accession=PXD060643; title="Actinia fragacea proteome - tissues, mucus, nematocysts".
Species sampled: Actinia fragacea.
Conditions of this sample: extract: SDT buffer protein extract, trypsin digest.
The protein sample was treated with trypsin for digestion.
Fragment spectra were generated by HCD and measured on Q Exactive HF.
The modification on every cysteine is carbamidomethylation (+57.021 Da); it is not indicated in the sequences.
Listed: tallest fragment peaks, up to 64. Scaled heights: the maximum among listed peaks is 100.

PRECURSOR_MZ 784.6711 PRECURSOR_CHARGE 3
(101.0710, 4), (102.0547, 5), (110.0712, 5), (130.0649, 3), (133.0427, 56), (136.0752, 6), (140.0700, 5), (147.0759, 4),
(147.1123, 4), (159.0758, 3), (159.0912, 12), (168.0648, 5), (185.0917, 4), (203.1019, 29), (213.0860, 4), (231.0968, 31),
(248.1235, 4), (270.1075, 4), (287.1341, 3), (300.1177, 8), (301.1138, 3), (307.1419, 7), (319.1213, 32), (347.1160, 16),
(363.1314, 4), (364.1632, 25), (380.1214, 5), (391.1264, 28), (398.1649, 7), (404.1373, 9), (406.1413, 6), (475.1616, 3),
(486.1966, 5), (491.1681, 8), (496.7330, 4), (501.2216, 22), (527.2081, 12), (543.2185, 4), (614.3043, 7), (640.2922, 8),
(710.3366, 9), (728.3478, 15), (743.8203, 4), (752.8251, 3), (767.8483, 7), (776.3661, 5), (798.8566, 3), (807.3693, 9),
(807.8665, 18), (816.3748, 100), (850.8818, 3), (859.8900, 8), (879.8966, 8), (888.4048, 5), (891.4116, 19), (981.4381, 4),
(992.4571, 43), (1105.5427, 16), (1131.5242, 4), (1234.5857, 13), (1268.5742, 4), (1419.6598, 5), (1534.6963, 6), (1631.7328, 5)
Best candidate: TECWGSPN[Deamidated]GQEITYNLHGCK
Reliability: confident
Chemical formula: C99H146N28O35S2
Monoisotopic mass: 2350.9947 Da
Share of listed intensity explained: 89%
Bonds covered: 17 of 19
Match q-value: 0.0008
Order not fixed by the main ion series: T1-E2, G9-Q10
Matched peaks: {"147.1123": "y1", "307.1419": "y2", "364.1632": "y3", "501.2216": "y4", "614.3043": "y5", "728.3478": "y6", "891.4116": "y7", "992.4571": "y8", "496.7330": "y8²⁺", "1105.5427": "y9", "1234.5857": "y10", "1419.6598": "y12", "710.3366": "y12²⁺", "1534.6963": "y13", "767.8483": "y13²⁺", "1631.7328": "y14", "816.3748": "y14²⁺", "859.8900": "y15²⁺", "888.4048": "y16²⁺", "981.4381": "y17²⁺", "231.0968": "b2", "391.1264": "b3", "807.3693": "y14-H2O²⁺", "807.8665": "y14-NH3²⁺", "850.8818": "y15-H2O²⁺", "213.0860": "b2-H2O", "203.1019": "a2", "363.1314": "a3", "185.0917": "int(SP)", "270.1075": "int(PN[Deamidated]G)", "300.1177": "int(SPN[Deamidated])", "301.1138": "int(N[Deamidated]GQ)", "319.1213": "int(CW-CO)", "347.1160": "int(CW)", "398.1649": "int(PN[Deamidated]GQ)", "404.1373": "int(CWG)", "491.1681": "int(CWGS)", "527.2081": "int(PN[Deamidated]GQE)", "640.2922": "int(PN[Deamidated]GQEI)", "101.0710": "immonium Q", "102.0547": "immonium E", "110.0712": "immonium H", "133.0427": "immonium C(cam)", "136.0752": "immonium Y", "159.0912": "immonium W"}